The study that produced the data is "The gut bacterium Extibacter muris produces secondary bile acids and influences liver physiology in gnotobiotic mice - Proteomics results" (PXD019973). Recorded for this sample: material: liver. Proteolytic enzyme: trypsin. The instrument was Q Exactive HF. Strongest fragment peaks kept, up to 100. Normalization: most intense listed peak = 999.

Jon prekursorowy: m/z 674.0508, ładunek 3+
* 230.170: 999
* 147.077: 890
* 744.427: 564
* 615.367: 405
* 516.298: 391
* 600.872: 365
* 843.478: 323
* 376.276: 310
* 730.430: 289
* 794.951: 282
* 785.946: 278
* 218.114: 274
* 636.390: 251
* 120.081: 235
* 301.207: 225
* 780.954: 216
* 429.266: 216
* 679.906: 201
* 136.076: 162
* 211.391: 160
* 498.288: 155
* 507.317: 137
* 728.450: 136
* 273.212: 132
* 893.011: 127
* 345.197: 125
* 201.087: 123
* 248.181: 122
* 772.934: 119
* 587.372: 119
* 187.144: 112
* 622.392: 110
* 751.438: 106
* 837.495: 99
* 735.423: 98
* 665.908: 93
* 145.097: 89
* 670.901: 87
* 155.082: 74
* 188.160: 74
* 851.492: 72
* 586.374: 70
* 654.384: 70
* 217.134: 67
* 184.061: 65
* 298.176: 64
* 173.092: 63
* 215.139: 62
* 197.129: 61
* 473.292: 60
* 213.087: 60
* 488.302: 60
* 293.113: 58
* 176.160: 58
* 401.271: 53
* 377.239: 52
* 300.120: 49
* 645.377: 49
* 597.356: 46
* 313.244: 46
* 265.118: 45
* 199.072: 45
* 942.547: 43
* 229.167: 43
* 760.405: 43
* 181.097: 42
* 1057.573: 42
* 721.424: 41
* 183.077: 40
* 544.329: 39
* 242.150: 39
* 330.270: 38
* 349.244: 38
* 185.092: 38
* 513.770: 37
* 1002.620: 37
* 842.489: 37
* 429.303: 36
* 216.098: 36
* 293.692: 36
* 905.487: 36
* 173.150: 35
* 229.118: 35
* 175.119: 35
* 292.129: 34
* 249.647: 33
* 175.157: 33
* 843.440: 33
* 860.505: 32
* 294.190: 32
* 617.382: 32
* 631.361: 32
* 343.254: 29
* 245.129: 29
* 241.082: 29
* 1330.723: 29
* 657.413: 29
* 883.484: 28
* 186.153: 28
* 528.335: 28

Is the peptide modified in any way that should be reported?
Yes. Present: a TMT 6/10/11-plex tag on the N-terminus and a TMT 6/10/11-plex tag on K7.

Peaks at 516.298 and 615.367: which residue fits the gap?
The gap is 99.069, which matches valine (V), residue mass 99.068.

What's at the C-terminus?
Glutamine [Q].

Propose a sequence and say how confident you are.
(tmt)-AQSVIDK(tmt)ASETLTAQ
Certainty: almost certain

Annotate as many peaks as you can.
{"145.097": "internal TA-CO", "147.077": "y1+", "155.082": "internal TA-H2O", "173.092": "internal TA", "187.144": "internal TL-CO", "197.129": "internal TL-H2O", "201.087": "y2-NH3+", "215.139": "internal TL", "216.098": "internal QS", "218.114": "y2+", "229.118": "internal ID", "230.170": "cleaved tag", "273.212": "a1+", "301.207": "b1+", "401.271": "a2+", "429.266": "b2+", "429.303": "internal K(tmt)A", "473.292": "internal DK(tmt)", "488.302": "a3+", "498.288": "b3-H2O+", "516.298": "b3+", "544.329": "internal DK(tmt)A", "586.374": "internal IDK(tmt)", "587.372": "a4+", "597.356": "b4-H2O+", "600.872": "b7++", "615.367": "b4+", "631.361": "internal DK(tmt)AS", "636.390": "b8++", "645.377": "internal K(tmt)ASE", "657.413": "internal IDK(tmt)A", "670.901": "b9-H2O++", "679.906": "b9++", "728.450": "b5+", "735.423": "b10-H2O++", "744.427": "b10++", "785.946": "b11-H2O++", "794.951": "b11++", "842.489": "b12-H2O++", "843.478": "b6+", "851.492": "b12++", "893.011": "b13-H2O++"}

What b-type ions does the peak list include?
b1, b2, b3, b4, b5, b6, b7, b8, b9, b10, b11 and b12.